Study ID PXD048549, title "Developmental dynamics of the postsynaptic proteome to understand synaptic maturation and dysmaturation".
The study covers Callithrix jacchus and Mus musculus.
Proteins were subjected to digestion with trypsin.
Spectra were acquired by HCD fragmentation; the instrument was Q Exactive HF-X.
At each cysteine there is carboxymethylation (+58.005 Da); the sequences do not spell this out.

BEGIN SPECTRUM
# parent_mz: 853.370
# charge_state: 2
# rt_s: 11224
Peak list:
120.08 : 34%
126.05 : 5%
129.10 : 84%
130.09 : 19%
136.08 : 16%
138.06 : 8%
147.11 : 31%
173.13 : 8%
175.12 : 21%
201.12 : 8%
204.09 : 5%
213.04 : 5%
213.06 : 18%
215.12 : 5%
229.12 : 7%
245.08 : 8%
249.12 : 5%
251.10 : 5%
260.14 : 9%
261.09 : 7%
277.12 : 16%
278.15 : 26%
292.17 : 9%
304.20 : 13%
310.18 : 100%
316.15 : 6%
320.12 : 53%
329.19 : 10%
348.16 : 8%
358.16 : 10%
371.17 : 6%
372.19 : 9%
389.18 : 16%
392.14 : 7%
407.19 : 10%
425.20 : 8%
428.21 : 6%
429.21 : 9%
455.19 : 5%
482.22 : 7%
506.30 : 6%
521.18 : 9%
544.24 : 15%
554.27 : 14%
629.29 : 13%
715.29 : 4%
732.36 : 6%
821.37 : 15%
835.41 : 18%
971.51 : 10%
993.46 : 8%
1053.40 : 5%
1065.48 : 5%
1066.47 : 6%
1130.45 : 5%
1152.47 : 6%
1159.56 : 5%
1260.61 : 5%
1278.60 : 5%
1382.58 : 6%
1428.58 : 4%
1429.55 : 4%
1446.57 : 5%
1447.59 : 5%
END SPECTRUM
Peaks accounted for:
147.11,y1
278.15,y2
407.19,y3
554.27,y4
1446.57,y11
260.14,b2
389.18,b3
1053.40,b8
1152.47,b9
1428.58,b11
129.10,y1-H2O
130.09,y1-NH3
993.46,y8-CH4SO
1429.55,y11-NH3
715.29,y11-NH3++
371.17,b3-H2O
821.37,precursor-CH4SO++
120.08,immonium F
Sequence: KMEMEM[Oxidation]EQVFEMK
Posterior probability: 75%
Other candidates: KMEM[Oxidation]EMEQVFEMK - 25%
Measured neutral mass: 1704.725 Da